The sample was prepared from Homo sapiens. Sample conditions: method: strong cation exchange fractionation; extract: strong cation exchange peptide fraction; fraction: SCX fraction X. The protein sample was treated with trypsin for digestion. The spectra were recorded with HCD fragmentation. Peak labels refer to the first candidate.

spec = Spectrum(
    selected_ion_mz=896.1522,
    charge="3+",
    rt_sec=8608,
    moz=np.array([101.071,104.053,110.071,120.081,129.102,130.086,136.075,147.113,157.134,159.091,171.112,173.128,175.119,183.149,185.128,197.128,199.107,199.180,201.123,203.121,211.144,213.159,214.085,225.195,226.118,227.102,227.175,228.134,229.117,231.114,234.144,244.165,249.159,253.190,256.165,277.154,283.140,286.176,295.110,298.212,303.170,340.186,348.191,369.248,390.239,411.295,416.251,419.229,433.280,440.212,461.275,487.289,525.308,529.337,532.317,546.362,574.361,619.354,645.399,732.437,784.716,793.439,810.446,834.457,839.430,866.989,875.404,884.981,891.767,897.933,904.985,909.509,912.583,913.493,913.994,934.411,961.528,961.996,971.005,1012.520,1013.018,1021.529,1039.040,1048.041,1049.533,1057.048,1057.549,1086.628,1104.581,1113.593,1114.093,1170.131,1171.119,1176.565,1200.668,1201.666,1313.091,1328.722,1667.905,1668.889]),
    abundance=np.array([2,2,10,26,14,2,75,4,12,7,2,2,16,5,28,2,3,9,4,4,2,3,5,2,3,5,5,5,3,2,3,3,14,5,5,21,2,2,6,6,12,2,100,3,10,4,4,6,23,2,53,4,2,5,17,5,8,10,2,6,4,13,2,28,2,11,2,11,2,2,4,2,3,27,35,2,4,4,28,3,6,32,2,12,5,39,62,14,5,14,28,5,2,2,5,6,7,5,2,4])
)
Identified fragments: imm Q 101.07 | imm F 120.08 | imm Y 136.08 | a2 157.13 | internal TP-CO 171.11 | internal LS-CO 173.13 | y1 175.12 | internal PI-CO 183.15 | b2 185.13 | internal TP 199.11 | internal LI-CO 199.18 | internal LS 201.12 | internal PI 211.14 | internal PE 227.10 | internal LI 227.18 | internal LY-CO 249.16 | internal LY 277.15 | internal IAT 286.18 | internal LIA 298.21 | internal PEL 340.19 | b3 348.19 | internal LYL 390.24 | a4 433.28 | b4 461.28 | a5 546.36 | b5 574.36 | y5 619.35 | b6 645.40 | y6 732.44 | y14²⁺ 834.46 | y15²⁺ 884.98 | y16-NH3²⁺ 904.99 | y16²⁺ 913.49 | y16²⁺ iso1 913.99 | y17-H2O²⁺ 962.00 | y17²⁺ 971.01 | y18-H2O²⁺ 1012.52 | y18-NH3²⁺ 1013.02 | y18²⁺ 1021.53 | y19-H2O²⁺ 1048.04 | y19²⁺ 1057.05 | y19²⁺ iso1 1057.55 | y9 1086.63 | y20-H2O²⁺ 1104.58 | y20²⁺ 1113.59 | y20²⁺ iso1 1114.09 | y21²⁺ 1170.13 | y10 1200.67 | y10 iso1 1201.67 | y11 1328.72 | y14 1667.91
Match: ALYLIATN(deam)GTPELQNPEKLSPIFR (0.99)
Mods: deamidation on N8 | Calculated mass: 2685.4378 Da | Precursor error: -1.1 ppm | Intensity explained: 79% | Cleavages seen: 15 of 23 | Protein match: Serine/threonine-protein kinase PAK 2 (PAK2, Q13177) | Position in protein: 451-474 | Organism: Homo sapiens | Measured neutral mass: 2685.435 Da | Order not fixed by the main ion series: A1-L2, P11-L13, P16-K18, S20-F23